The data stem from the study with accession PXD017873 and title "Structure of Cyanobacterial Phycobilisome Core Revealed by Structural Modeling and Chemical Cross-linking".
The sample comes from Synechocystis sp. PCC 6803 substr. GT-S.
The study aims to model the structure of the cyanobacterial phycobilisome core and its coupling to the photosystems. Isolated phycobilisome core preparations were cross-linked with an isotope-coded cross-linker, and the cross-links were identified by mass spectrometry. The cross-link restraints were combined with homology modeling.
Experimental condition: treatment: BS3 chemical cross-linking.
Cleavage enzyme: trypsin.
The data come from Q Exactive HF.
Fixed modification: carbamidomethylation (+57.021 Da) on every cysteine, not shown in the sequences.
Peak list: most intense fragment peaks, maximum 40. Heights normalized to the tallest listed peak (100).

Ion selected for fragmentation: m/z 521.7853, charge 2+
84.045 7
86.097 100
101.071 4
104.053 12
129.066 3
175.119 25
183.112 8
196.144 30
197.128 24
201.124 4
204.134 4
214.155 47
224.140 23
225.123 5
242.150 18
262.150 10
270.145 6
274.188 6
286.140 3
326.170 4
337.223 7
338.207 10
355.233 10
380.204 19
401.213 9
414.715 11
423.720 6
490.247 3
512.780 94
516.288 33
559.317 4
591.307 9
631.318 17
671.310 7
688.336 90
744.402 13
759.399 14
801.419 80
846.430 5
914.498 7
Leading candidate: QLLGDNQVR
Chance of being right: 0.99
Mods: none; Elemental formula: C43H75N15O15; Error: -0.6 ppm; Matched intensity: 76%; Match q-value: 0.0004; Organism: Synechocystis sp.; Precursor neutral mass: 1041.556 Da; Specificity: one end was not made by the enzyme; Order not fixed by the main ion series: N6-Q7
Peak assignments: 84.045 is imm(Q-NH3), 86.097 is imm(L/I), 101.071 is a1, 175.119 is y1, 214.155 is a2, 224.140 is b2-H2O, 225.123 is b2-NH3, 242.150 is b2, 274.188 is y2, 286.140 is internal-LGD, 337.223 is b3-H2O, 338.207 is b3-NH3, 355.233 is b3, 401.213 is y7²⁺, 512.780 is parent-H2O²⁺, 516.288 is y4, 631.318 is y5, 671.310 is y6-NH3, 688.336 is y6, 801.419 is y7, 914.498 is y8